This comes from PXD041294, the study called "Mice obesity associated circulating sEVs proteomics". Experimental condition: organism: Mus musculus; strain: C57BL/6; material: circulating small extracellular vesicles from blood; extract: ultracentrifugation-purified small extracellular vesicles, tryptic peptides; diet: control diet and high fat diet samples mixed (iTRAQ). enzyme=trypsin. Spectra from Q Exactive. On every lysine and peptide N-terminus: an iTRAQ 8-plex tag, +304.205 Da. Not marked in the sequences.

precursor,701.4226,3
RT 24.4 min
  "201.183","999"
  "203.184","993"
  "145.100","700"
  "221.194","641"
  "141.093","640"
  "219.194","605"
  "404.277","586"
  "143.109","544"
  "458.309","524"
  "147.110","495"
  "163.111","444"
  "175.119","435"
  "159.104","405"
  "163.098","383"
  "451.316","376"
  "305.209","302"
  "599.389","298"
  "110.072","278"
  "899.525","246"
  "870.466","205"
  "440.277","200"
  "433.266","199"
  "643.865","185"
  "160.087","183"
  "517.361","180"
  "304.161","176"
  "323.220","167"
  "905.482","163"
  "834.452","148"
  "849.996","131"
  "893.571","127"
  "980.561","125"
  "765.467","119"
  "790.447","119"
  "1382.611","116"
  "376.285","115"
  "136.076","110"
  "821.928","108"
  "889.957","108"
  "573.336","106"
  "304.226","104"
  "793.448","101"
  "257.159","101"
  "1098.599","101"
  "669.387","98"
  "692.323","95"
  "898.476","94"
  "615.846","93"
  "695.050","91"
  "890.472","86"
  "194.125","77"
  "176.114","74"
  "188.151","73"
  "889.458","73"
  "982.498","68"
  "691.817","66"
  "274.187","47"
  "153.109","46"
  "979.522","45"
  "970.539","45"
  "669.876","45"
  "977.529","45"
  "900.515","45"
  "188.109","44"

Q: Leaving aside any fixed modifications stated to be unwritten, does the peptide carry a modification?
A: The answer is no.

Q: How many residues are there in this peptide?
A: A total of 11 residues.

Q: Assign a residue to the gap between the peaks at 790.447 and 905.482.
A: The spacing comes out at 115.035. That corresponds to aspartate (D), residue mass 115.027.

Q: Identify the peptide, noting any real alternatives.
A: VLSGEDKSNIK (0.99)

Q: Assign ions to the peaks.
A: 451.316 (y1), 765.467 (y4), 599.389 (y5 2+), 793.448 (y9 2+), 849.996 (y10 2+), 404.277 (b1), 517.361 (b2), 790.447 (b5), 905.482 (b6), 669.387 (b7 2+), 274.187 (y2-NH3 2+), 376.285 (a1), 305.209 (intact tag)

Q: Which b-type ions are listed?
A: b1, b2, b5, b6 and b7.

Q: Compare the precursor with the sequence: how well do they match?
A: Compared with the calculated m/z (701.4243), the error amounts to -2.4 ppm.

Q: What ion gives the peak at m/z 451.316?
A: Assignment for m/z 451.316: y1, i.e. the last residue (K), charge 1+.

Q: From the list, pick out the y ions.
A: y1, y4, y5, y9 and y10.